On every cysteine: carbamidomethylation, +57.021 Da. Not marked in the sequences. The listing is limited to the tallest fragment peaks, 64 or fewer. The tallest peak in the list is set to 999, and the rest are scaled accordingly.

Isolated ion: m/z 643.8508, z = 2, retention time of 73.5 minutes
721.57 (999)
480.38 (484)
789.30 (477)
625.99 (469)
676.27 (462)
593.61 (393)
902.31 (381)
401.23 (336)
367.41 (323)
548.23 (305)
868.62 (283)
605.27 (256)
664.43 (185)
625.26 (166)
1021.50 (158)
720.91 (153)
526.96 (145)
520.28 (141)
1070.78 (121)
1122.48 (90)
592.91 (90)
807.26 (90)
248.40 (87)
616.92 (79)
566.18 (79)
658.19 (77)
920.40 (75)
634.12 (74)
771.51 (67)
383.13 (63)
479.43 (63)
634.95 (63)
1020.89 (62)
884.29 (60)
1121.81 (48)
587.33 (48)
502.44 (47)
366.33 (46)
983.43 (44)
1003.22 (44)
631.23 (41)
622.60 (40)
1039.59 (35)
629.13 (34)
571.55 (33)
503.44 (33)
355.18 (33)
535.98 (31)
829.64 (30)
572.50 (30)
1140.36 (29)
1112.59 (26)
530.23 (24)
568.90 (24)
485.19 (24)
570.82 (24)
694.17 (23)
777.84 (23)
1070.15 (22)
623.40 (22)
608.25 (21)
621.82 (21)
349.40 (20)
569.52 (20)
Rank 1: ESSDFGAIILTK[+6.0201]
Estimated probability: 98%
Precursor error: +0.7 ppm; Share of listed intensity explained: 61%; Bond coverage: 7 of 11; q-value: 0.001; Neutral mass: 1285.687 Da; Order taken from the database: E1-S2, S3-D4, L10-K12
Identified fragments: y3-H2O 349.40 | y3 367.41 | b4-H2O 401.23 | y4 480.38 | y10-H2O 2+ 526.96 | y10 2+ 535.98 | b5-H2O 548.23 | b5 566.18 | y5 593.61 | b6-H2O 605.27 | y6 664.43 | b7-H2O 676.27 | b7 694.17 | y7 721.57 | b8-H2O 789.30 | b8 807.26 | y8 868.62 | b9 920.40 | y10 1070.78

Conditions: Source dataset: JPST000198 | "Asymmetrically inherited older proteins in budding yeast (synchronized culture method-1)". The sample material stems from Saccharomyces cerevisiae. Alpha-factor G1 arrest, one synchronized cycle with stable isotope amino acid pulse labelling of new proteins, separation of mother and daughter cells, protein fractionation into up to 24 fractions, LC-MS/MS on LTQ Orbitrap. Experimental condition: material: mother cells; treatment: alpha-factor synchronization; time: one cell cycle after G1 release; fraction: fraction 2. Digestion protease: trypsin. The data come from LTQ Orbitrap. Fragment m/z values are accurate only to about 0.5.